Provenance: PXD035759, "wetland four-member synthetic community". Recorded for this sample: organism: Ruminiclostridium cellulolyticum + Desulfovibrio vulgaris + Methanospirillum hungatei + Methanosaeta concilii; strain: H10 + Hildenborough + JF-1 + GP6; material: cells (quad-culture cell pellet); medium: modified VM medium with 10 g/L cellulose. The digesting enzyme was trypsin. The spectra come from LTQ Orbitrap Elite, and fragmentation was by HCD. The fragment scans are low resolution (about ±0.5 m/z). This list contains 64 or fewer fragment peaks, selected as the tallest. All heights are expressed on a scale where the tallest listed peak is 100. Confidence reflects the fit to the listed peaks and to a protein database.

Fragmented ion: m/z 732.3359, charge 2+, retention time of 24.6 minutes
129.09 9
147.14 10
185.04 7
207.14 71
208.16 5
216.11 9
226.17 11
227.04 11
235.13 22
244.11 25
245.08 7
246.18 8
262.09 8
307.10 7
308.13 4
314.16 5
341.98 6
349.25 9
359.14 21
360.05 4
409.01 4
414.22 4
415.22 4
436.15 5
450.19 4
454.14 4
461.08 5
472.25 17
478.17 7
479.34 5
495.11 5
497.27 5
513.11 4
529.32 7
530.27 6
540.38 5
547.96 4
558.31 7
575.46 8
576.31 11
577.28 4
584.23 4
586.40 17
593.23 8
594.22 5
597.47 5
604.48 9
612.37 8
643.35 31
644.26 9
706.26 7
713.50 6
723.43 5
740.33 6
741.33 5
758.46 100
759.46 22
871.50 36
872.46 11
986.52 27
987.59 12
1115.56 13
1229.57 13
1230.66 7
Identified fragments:
y1: 147.14
y2: 246.18
y4: 472.25
y5: 529.32
y6: 586.40
y7: 643.35
y8: 758.46
y9: 871.50
y10: 986.52
y11: 1115.56
y11²⁺: 558.31
y12: 1229.57
b2: 235.13
b3: 349.25
b4: 478.17
b5: 593.23
b6: 706.26
y1-H2O: 129.09
y8-H2O: 740.33
b4-NH3: 461.08
b5-NH3: 576.31
a2: 207.14
a4: 450.19
precursor-H2O²⁺: 723.43
b5-NH3 isotope: 577.28
y7 isotope: 644.26
y8 isotope: 759.46
y9 isotope: 872.46
y10 isotope: 987.59
y12 isotope: 1230.66
Call: SFNEDIN(deam)GGGPEVK
Est. probability: 0.98
PTMs: deamidation on N7
Molecular formula: C62H94N16O25
Calculated mass: 1462.6576 Da
Matched intensity: 69%
Bond coverage: 11 of 13
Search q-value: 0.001
Species: Ruminiclostridium cellulolyticum
Measured neutral mass: 1462.657 Da
Order not shown by the fragments: S1-F2, P11-E12